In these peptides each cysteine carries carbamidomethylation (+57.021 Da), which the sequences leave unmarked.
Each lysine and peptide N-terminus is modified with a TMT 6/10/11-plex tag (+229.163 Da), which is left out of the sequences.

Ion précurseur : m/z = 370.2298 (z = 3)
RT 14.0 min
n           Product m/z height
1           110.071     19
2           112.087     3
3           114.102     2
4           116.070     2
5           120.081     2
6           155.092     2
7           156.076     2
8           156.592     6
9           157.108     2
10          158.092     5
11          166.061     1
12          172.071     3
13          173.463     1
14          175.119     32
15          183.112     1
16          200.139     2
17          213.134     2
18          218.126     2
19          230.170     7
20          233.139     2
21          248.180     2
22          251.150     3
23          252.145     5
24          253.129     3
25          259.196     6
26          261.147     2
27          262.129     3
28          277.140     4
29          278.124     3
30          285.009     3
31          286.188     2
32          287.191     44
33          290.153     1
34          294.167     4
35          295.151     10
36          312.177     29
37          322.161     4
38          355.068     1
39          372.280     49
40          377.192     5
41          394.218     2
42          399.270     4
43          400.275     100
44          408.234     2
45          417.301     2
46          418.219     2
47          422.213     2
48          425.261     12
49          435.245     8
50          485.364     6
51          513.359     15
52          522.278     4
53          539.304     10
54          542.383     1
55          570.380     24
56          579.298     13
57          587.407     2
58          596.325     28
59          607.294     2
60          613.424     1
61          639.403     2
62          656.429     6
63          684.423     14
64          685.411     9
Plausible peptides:
  GLIGNIHR (prob. 0.99)
Mods: only the fixed ones
Monoisotopic mass: 1107.6716 Da
Matched intensity: 84%
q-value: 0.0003
Protein match: Nucleolar protein 2 (CTHT_0072950, G0SHQ0)
Organism: Chaetomium thermophilum
Measured neutral mass: 1107.668 Da
Stretches of unproven order: none
Peak labels:
110.071	imm H
112.087	imm R-NH3
156.592	y2^2+
157.108	y1-H2O
158.092	y1-NH3
172.071	internal GN
175.119	y1
213.134	y3^2+
230.170	cleaved tag
251.150	internal IH
259.196	a1
287.191	b1
290.153	y5-NH3^2+
294.167	y2-H2O
295.151	y2-NH3
312.177	y2
372.280	a2
400.275	b2
408.234	y3-NH3
422.213	internal GNIH
425.261	y3
485.364	a3
513.359	b3
522.278	y4-NH3
539.304	y4
542.383	a4
570.380	b4
579.298	y5-NH3
596.325	y5
656.429	a5
684.423	b5

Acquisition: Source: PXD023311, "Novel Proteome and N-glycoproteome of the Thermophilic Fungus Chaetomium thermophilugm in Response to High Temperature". Taxonomy: Thermochaetoides thermophila. Experimental condition: strain: CGMCC 3.17990; material: mycelium; medium: CCM medium; time: 3 days growth; temperature: 30, 50 and 55 °C mixed in one TMT set; fraction: 13. Proteolysis: trypsin. Mass spectrometer Q Exactive Plus, fragmentation HCD.